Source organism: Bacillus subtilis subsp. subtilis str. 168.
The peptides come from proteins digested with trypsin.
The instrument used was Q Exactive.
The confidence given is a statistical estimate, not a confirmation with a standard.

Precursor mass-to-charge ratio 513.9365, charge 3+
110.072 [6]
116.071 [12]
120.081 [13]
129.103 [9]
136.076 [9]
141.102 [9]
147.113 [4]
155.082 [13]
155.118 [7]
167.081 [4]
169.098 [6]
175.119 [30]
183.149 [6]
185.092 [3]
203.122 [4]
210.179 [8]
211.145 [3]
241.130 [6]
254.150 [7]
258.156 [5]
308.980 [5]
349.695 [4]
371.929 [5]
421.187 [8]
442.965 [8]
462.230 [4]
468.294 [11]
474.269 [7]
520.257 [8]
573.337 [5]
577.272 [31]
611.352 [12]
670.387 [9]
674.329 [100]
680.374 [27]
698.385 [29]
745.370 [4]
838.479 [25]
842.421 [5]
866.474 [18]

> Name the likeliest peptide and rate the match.
TRPIE[+14.0157]SPAPGVMDR
Probability: 0.90

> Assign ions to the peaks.
175.119	y1
421.187	y3
520.257	y4
577.272	y5
674.329	y6
745.370	y7
842.421	y8
258.156	b2
468.294	b4
611.352	b5
698.385	b6
349.695	b6++
866.474	b8
241.130	b2-NH3
680.374	b6-H2O
670.387	a6
838.479	a8
141.102	PA-CO internal
155.082	PG internal
167.081	SP-H2O internal
169.098	PA internal
183.149	PI-CO internal
185.092	SP internal
211.145	PI internal
254.150	PGV internal